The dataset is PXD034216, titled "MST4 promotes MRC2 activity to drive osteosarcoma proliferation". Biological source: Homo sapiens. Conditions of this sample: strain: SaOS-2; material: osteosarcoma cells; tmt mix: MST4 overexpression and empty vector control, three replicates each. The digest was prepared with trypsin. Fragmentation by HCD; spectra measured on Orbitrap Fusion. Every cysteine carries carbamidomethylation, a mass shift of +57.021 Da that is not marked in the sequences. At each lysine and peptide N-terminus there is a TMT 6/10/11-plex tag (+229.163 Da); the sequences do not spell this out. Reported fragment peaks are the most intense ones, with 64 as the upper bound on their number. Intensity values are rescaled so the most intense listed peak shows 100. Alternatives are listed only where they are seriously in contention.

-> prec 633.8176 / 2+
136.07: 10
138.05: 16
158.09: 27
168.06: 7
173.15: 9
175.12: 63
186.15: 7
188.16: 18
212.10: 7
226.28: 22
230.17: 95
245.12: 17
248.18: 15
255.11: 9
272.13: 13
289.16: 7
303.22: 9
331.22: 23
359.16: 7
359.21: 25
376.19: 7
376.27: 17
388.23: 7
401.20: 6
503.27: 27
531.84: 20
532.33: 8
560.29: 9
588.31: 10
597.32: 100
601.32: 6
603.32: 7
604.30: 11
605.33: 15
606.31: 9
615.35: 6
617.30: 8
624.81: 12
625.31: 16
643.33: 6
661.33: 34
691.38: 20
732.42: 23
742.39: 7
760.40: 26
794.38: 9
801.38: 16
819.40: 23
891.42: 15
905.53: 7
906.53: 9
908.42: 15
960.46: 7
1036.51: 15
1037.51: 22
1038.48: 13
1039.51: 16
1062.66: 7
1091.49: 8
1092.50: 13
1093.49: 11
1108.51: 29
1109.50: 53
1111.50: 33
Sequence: ENSTVMSNR (confident, 99%)
Modified residues: only the fixed ones
Formula: C47[13C]4H88N15[15N]O19S
Calculated monoisotopic mass: 1265.6237 Da
Intensity explained: 38%
Bond coverage: 8 of 8
From protein: Very large A-kinase anchor protein (CRYBG3, Q68DQ2)
Species: Homo sapiens
Precursor neutral mass: 1265.621 Da
Identified fragments: 158.09 is y1-NH3 | 175.12 is y1 | 230.17 is whole tag | 272.13 is y2-NH3 | 289.16 is y2 | 331.22 is a1 | 359.16 is y3-NH3 | 359.21 is b1 | 376.19 is y3 | 560.29 is b3 | 606.31 is y5 | 624.81 is precursor-H2O++ | 625.31 is precursor-NH3++ | 643.33 is b4-H2O | 661.33 is b4 | 742.39 is b5-H2O | 760.40 is b5 | 794.38 is y7 | 908.42 is y8 | 960.46 is b7-H2O | 1092.50 is b8